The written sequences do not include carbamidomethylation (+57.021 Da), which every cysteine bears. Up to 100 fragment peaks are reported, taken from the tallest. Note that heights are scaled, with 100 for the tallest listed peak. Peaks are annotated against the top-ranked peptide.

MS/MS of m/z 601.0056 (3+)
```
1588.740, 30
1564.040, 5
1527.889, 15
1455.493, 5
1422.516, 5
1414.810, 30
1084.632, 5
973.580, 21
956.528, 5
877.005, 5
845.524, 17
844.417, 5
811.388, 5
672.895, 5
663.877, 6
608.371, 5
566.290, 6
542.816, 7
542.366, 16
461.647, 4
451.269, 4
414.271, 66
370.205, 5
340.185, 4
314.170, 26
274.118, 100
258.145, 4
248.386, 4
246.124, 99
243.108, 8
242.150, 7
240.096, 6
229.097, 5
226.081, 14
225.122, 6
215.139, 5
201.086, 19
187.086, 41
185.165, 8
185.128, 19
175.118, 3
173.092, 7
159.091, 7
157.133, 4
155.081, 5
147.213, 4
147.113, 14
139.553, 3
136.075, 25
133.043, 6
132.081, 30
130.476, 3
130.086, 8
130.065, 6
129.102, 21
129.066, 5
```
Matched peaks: {"274.118": "b2", "246.124": "a2", "414.271": "y4", "1414.810": "y12", "314.170": "int. LAE", "129.102": "y1-H2O", "973.580": "y8", "185.128": "int. LA", "201.086": "int. AE", "845.524": "y7", "542.366": "y5", "1527.889": "y13", "147.113": "y1", "130.086": "y1-NH3", "159.091": "imm. W", "173.092": "int. AE-CO", "542.816": "y9-NH3++", "242.150": "int. LQ", "663.877": "y11-NH3++", "155.081": "int. PG", "157.133": "int. LA-CO"}
Ranked matches:
  SWLAELQQW[+3.9949]LKPGLK (prob. 90%)
PTMs: oxidation to kynurenine on W9
Mass error: +0.9 ppm
Matched intensity: 64%
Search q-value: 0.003
From protein: Monocyte differentiation antigen CD14 (CD14, P08571)
Species: Homo sapiens
Residues the ladder does not order: S1-W2, A4-Q7, W9-L10, P12-L14

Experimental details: The material is from Homo sapiens. Recorded for this sample: material: cerebrospinal fluid. Digestion protease: trypsin. The peptides were measured on Q Exactive. Charge deconvolution was applied to those fragments whose charge was readable.